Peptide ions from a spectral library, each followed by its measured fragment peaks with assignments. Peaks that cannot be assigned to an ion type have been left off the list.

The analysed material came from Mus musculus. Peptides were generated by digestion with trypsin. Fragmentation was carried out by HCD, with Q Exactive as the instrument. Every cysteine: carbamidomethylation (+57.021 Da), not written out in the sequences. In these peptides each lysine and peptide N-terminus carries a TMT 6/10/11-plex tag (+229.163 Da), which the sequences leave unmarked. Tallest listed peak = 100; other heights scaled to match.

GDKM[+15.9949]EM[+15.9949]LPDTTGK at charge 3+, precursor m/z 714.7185
230.17 100 whole tag
374.22 10 a2
376.28 32 y1
380.24 7 b3++
402.22 32 b2
433.30 35 y2
518.28 15 b5++
534.35 18 y3
635.39 54 y4
693.39 9 parent-CH4SO+++
693.72 15 parent-CH4SO+++ 13C
750.42 13 y5
847.47 52 y6
960.56 6 y7
971.55 6 b5-CH4SO
P(correct): 99%

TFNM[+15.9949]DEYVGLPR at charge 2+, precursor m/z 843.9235
112.09 7 immonium R-NH3
120.08 6 immonium F
136.08 28 immonium Y
158.09 12 y1-NH3
175.12 20 y1
230.17 100 whole tag
255.15 45 y2-NH3
272.17 23 y2
303.22 17 a1
331.22 30 b1
442.28 11 y4
450.29 14 a2
478.29 12 b2
541.35 4 y5
564.33 12 a3
592.33 15 b3
675.37 5 b4-CH4SO
704.41 23 y6
790.39 29 b5-CH4SO
811.92 75 parent-CH4SO++
812.42 82 parent-CH4SO++ 13C
815.44 4 y7-H2O
833.45 40 y7
919.44 21 b6-CH4SO
948.48 7 y8
1031.51 7 y9-CH4SO
1082.50 11 b7-CH4SO
1145.56 8 y10-CH4SO
1238.59 12 b9-CH4SO
1292.63 8 y11-CH4SO
1293.63 9 y11-CH4SO 13C
P(correct): 99%

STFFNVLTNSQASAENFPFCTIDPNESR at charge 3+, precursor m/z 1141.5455
120.08 16 immonium F
133.04 2 immonium C(cam)
158.09 4 y1-NH3
159.08 4 int(AS)
175.12 12 y1
198.09 3 int(TN-H2O)
200.10 2 int(QA)
201.09 3 int(AE)
202.08 4 int(NS)
212.10 7 int(PN)
215.14 2 int(LT)
216.10 9 int(TN)
217.13 18 int(FP-CO)
226.08 5 int(EN-H2O)
230.17 7 whole tag
244.09 4 int(EN)
245.13 11 int(FP)
262.12 5 int(FN)
262.15 30 y2
285.12 2 int(TNS-H2O)
303.13 3 int(TNS)
317.20 4 b1
330.14 2 int(NSQ)
341.15 5 int(PNE)
373.18 2 y3-H2O
391.19 3 y3
405.16 6 int(PFC)
418.25 6 b2
537.32 4 a3
565.32 14 b3
584.28 3 y5-H2O
585.26 6 y5-NH3
602.29 100 y5
684.39 3 a4
712.39 10 b4
717.32 11 y6
798.43 2 a5
826.43 34 b5
830.40 2 y7
897.50 5 a6
925.50 23 b6
931.45 4 y8
1038.58 12 b7
1091.48 3 y9
1139.63 3 b8
1335.60 3 y11
1336.60 3 y11 13C
P(correct): 99%

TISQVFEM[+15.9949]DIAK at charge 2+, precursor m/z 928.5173
101.07 2 immonium Q
120.08 10 immonium F
230.17 100 whole tag
303.22 9 a1
331.22 38 b1
376.28 50 y1
416.31 10 a2
426.29 5 b2-H2O
444.30 23 b2
447.31 25 y2
513.32 5 b3-H2O
531.33 14 b3
560.40 36 y3
631.40 9 a4
641.38 9 b4-H2O
659.39 38 b4
675.42 8 y4
730.47 6 a5
758.46 37 b5
877.53 6 a6
887.51 8 y6-CH4SO
888.51 9 b6-NH3
896.52 35 parent-CH4SO++
897.02 42 parent-CH4SO++ 13C
905.53 8 b6
1034.57 26 b7
1133.64 4 y8-CH4SO
1232.63 9 b9-CH4SO
P(correct): 99%